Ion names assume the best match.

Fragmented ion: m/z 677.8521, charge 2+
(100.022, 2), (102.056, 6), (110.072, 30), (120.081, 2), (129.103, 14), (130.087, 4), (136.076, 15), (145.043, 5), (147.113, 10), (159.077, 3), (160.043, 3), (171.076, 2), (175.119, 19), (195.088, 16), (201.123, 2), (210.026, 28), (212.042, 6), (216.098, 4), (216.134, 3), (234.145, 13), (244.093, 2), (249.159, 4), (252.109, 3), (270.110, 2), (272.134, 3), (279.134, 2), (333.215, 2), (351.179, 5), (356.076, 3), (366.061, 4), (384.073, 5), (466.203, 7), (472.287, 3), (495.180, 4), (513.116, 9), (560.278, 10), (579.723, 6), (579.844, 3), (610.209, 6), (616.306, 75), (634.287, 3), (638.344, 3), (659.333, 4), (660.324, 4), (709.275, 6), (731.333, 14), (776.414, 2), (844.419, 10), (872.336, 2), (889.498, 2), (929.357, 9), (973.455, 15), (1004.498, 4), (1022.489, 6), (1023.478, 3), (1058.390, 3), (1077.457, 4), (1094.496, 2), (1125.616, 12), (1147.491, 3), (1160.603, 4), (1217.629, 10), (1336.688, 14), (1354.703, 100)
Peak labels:
mz,ion
102.056,imm. E
110.072,imm. H
129.103,y1-18
130.087,y1-17
147.113,y1
195.088,b2
216.134,y2-18
234.145,y2
252.109,b3
333.215,y3
351.179,b4
466.203,b5
659.333,y6-18
660.324,y6-17
776.414,y7
889.498,y8
1004.498,b10-18
1022.489,b10
1160.603,y11
1217.629,y12
1354.703,prec
Top hit: HGGVDIVTNEVSK
Assignment confidence: 99%
Modifications: none
Chemical formula: C57H95N17O21
Calculated mass: 1353.6888 Da
Mass error: +0.6 ppm
Source protein: Heat shock protein, putative (Tb10.389.0880, Q388X2)
Location: 20-32
Neutral mass: 1353.690 Da
Stretches of unproven order: V7-E10

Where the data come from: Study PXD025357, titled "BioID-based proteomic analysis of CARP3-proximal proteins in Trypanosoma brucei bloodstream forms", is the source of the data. Species sampled: Trypanosoma brucei. Digestion: trypsin. Run on Q Exactive. The software merged each recognised isotope cluster into one peak at charge 1.